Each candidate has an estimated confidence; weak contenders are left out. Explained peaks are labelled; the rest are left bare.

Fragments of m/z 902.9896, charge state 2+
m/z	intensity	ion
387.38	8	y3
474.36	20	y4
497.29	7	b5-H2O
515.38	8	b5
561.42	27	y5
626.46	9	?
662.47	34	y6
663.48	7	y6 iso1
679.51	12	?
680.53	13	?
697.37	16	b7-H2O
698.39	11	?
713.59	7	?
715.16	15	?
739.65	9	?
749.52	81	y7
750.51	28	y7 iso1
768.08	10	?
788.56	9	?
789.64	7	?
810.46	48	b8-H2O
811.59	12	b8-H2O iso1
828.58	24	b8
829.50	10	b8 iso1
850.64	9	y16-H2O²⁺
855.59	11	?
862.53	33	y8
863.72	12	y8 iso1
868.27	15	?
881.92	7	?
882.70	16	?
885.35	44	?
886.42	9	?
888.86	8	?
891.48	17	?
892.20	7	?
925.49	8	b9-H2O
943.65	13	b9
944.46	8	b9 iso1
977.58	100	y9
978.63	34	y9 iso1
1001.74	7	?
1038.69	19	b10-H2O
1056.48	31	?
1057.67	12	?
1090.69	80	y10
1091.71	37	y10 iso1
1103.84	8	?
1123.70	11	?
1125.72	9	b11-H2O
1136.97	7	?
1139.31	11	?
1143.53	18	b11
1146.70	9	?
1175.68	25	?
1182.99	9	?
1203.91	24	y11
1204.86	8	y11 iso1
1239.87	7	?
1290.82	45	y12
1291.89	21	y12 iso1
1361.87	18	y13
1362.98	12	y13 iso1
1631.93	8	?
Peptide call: SQDLASLLDISTSSVIR [99%]
Formula: C76H133N21O29 | Explained intensity: 69% | Backbone bonds with an ion: 11 of 16 | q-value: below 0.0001 | Source protein: Phosphosugar-binding transcriptional regulator RpiR family protein (NWMN_2217, A0A0H3KA41) | Position in protein: 38-54 | Organism: Staphylococcus aureus | Precursor neutral mass: 1803.965 Da | Order not fixed by the main ion series: S1-L4, V15-R17

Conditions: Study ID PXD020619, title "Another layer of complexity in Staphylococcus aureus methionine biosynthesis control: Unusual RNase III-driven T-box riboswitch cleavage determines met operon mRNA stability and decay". Sampled organism(s): Staphylococcus aureus subsp. aureus str. Newman. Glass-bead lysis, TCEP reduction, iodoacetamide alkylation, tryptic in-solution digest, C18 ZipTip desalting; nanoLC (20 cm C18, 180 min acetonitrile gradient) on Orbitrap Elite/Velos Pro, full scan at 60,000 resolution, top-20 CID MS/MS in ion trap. Conditions of this sample: strain: Newman; material: cells; medium: chemically defined medium without methionine; treatment: methionine addition after methionine deprivation; dose: 10 mM methionine; time: 240 min after methionine addition; method: Orbitrap Elite, label-free. The proteins were cleaved with trypsin. Fragmentation was done with CID. Expect fragment mass errors of up to 0.5 m/z.